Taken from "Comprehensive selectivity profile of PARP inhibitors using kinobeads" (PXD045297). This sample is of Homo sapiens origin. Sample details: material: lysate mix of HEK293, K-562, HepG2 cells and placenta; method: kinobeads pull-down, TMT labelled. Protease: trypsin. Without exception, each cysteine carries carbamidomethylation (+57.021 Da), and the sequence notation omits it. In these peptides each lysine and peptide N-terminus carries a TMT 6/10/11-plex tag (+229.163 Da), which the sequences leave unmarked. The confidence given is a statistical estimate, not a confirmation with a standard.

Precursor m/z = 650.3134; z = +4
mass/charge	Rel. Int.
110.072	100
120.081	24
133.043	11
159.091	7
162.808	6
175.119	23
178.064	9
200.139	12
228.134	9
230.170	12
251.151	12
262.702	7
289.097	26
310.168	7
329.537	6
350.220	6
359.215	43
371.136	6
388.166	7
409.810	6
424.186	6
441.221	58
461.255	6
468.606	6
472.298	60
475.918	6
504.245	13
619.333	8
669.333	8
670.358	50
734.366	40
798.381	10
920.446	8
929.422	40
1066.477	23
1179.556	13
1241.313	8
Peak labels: 110.072 = imm H, 133.043 = imm C(cam), 175.119 = y1, 200.139 = internal NL-CO, 228.134 = internal NL, 230.170 = cleaved tag, 251.151 = internal IH, 289.097 = internal CQ, 350.220 = internal VIH, 359.215 = b1, 388.166 = internal NLC, 424.186 = y3-NH3, 441.221 = y3, 472.298 = b2, 619.333 = b3, 669.333 = y5, 670.358 = b4-CH4SO, 734.366 = b4, 798.381 = y6, 929.422 = y7, 1066.477 = y8, 1179.556 = y9
Top candidate: ELM[+15.9949]DANLCQVIHMELDHER
Match confidence: 0.99
Formula: C105[13C]4H177N30[15N]O36S3
Mass error: +0.2 ppm
Source protein: Mitogen-activated protein kinase 9 (MAPK9, P45984)
Protein positions: 109-127
Cleavage: one end was not made by the enzyme
Order not fixed by the main ion series: A5-V10, L15-D16, H17-E18